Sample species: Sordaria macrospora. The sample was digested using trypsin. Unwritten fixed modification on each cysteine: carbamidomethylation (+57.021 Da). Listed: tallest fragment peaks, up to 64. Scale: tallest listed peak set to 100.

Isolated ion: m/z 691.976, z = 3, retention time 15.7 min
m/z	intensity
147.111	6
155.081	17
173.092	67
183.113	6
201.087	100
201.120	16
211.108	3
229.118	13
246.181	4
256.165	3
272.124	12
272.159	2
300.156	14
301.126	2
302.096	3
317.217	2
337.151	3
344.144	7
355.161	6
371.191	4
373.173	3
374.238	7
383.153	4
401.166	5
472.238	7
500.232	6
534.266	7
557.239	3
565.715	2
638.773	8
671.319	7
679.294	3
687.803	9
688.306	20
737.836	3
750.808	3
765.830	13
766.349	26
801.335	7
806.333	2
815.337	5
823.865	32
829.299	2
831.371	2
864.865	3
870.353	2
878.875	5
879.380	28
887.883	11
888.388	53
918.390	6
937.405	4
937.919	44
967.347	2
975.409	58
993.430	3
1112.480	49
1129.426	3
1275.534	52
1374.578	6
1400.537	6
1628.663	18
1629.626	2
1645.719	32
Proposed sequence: AEVEN[Deamidated]GVVYHGSCHCGAVK
Certainty: 65%
Measured neutral mass: 2072.906 Da
Identified fragments: 147.11 y1, 246.18 y2, 317.22 y3, 374.24 y4, 534.27 y5, 671.32 y6, 831.37 y7, 918.39 y8, 975.41 y9, 1112.48 y10, 1275.53 y11, 1374.58 y12, 687.80 y12^2, 1645.72 y15, 887.88 y16^2, 937.41 y17^2, 201.09 b2, 300.16 b3, 679.29 y12-NH3^2, 1628.66 y15-NH3, 878.88 y16-H2O^2, 879.38 y16-NH3^2, 993.43 y18-NH3^2, 870.35 b16-H2O^2, 173.09 a2, 272.16 a3, 211.11 internal-EV-H2O, 229.12 internal-EV, 256.17 internal-GVV, 272.12 internal-N[Deamidated]GV, 301.13 internal-YH, 302.10 internal-EN[Deamidated]G, 344.14 internal-VEN[Deamidated], 371.19 internal-N[Deamidated]GVV, 401.17 internal-VEN[Deamidated]G